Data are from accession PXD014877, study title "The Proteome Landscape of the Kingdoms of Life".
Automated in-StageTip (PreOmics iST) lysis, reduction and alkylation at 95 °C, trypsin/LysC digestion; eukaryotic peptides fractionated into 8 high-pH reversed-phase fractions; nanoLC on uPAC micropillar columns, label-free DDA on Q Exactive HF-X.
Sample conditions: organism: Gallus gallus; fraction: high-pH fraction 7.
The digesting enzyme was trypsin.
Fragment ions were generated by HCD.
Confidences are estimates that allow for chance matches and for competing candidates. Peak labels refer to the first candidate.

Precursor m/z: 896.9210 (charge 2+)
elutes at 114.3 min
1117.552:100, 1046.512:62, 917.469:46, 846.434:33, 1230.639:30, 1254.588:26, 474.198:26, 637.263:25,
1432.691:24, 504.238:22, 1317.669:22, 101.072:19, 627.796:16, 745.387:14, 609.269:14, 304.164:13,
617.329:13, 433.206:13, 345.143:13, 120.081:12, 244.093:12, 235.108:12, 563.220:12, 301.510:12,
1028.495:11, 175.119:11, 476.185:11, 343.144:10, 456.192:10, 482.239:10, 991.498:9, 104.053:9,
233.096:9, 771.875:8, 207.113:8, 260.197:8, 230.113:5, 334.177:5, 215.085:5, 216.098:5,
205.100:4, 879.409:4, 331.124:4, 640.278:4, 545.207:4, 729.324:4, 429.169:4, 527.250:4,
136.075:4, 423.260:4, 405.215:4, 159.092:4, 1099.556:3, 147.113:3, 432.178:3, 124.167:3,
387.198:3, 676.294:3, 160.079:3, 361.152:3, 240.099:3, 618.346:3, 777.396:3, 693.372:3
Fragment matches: 101.07 (immonium Q) | 104.05 (immonium M) | 175.12 (y1) | 205.10 (a2) | 215.09 (b2-H2O) | 216.10 (int QD-CO) | 230.11 (int TQ) | 233.10 (b2) | 244.09 (int QD) | 304.16 (y2) | 331.12 (int QDS) | 343.14 (b3-H2O) | 345.14 (int TQD) | 361.15 (b3) | 433.21 (y3) | 476.19 (b4) | 504.24 (y4) | 545.21 (b5-H2O) | 563.22 (b5) | 617.33 (y5) | 676.29 (b6) | 729.32 (b7-H2O) | 745.39 (y6) | 771.88 (y14-H2O^2) | 846.43 (y7) | 917.47 (y8) | 1028.50 (y9-H2O) | 1046.51 (y9) | 1099.56 (y10-H2O) | 1117.55 (y10) | 1230.64 (y11) | 1317.67 (y12) | 1432.69 (y13)
Best hit: MTQDSLAEATQLAEER
Posterior probability: 0.99
PTMs: none
Elemental formula: C72H121N21O30S
Mass error: -1.9 ppm
Bond coverage: 14 of 15
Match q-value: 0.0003
Source protein: ATP-binding cassette sub-family B member 10, mitochondrial (ABCB10, A0A8V0XY06)
Location: 289-304
Protein's organism: Gallus gallus
Measured neutral mass: 1791.827 Da
Residues whose order the peaks leave open: M1-T2